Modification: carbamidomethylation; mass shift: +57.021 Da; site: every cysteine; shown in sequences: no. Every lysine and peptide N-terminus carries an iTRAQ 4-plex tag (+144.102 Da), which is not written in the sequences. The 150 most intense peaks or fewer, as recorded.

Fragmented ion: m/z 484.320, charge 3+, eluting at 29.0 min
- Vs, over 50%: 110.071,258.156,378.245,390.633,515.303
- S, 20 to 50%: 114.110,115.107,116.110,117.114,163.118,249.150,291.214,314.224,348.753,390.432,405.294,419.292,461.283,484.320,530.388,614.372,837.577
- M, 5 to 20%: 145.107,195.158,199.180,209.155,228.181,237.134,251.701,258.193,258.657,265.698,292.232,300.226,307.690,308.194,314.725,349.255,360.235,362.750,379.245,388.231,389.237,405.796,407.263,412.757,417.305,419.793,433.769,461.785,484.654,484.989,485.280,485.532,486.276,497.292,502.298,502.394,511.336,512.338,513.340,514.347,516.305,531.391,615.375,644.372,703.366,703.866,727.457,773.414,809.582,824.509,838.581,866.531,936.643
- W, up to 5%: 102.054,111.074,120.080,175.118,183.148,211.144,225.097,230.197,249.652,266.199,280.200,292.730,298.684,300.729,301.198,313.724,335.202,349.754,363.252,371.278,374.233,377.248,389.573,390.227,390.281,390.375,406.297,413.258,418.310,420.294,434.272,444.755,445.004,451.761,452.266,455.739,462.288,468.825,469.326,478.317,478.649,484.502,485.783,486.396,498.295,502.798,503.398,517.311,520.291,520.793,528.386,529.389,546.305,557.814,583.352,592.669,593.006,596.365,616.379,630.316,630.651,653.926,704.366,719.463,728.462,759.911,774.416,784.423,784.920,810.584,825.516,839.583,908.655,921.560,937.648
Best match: KIPPLVHSK (prob. 0.99)
Modified residues: only the fixed ones
Molecular formula: C60[13C]9H119N16[15N]3O14
Calculated mass: 1449.9397 Da
Backbone bonds with an ion: 8 of 8
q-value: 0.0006
Order not fixed by the main ion series: none
Explained peaks: 110.071 = imm(H), 111.074 = imm(H) M+1, 114.110 = tag reporter, 115.107 = tag reporter, 116.110 = tag reporter, 117.114 = tag reporter, 145.107 = whole tag, 183.148 = int. IP-CO, 209.155 = b_1++, 211.144 = int. IP, 225.097 = int. HS, 237.134 = int. VH, 249.150 = y_3-H2O++, 249.652 = y_3-H2O++ M+1, 258.156 = y_3++, 258.657 = y_3++ M+1, 265.698 = b_2++, 266.199 = b_2++ M+1, 291.214 = y_1, 298.684 = y_4-H2O++, 307.690 = y_4++, 308.194 = int. IPP, 314.224 = b_3++, 314.725 = b_3++ M+1, 360.235 = y_2-H2O, 362.750 = b_4++, 363.252 = b_4++ M+1, 378.245 = y_2, 379.245 = y_2 M+1, 407.263 = int. PPLV, 412.757 = y_6++, 413.258 = y_6++ M+1, 417.305 = b_1, 418.310 = b_1 M+1, 419.292 = b_5++, 419.793 = b_5++ M+1, 420.294 = b_5++ M+2, 461.283 = y_7++, 461.785 = y_7++ M+1, 462.288 = y_7++ M+2, 468.825 = b_6++, 469.326 = b_6++ M+1, 478.317 = p-H2O+++, 478.649 = p-H2O+++ M+1, 484.320 = p+++, 484.654 = p+++ M+1, 484.989 = p+++ M+2, 497.292 = y_3-H2O, 498.295 = y_3-H2O M+1, 502.394 = a_2, 503.398 = a_2 M+1, 515.303 = y_3, 516.305 = y_3 M+1, 517.311 = y_3 M+2, 530.388 = b_2, 531.391 = b_2 M+1, 596.365 = y_4-H2O, 614.372 = y_4, 615.375 = y_4 M+1, 616.379 = y_4 M+2, 727.457 = y_5, 728.462 = y_5 M+1, 809.582 = a_5, 810.584 = a_5 M+1, 824.509 = y_6, 825.516 = y_6 M+1, 837.577 = b_5, 838.581 = b_5 M+1, 839.583 = b_5 M+2, 908.655 = a_6, 921.560 = y_7, 936.643 = b_6, 937.648 = b_6 M+1

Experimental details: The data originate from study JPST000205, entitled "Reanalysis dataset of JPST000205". Taxon: Homo sapiens. Quantitative proteomics comparing a metastatic clone of the colorectal cancer cell line HCT116 with its non-metastatic parent clone. Samples were iTRAQ 4-plex labelled (metastatic: 116/117. iTRAQ 4-plex labelled peptides from HCT116 clones, SCX fractionation, reversed-phase LC-MS/MS on LTQ Orbitrap Velos with HCD (and CID) fragmentation. Sample conditions: strain: HCT116; material: cells; health: colorectal cancer; itraq mix: metastatic clone (116, 117) vs non-metastatic parent clone (114, 115). The peptides result from digestion with trypsin. The experiment used LTQ Orbitrap Velos as its mass spectrometer.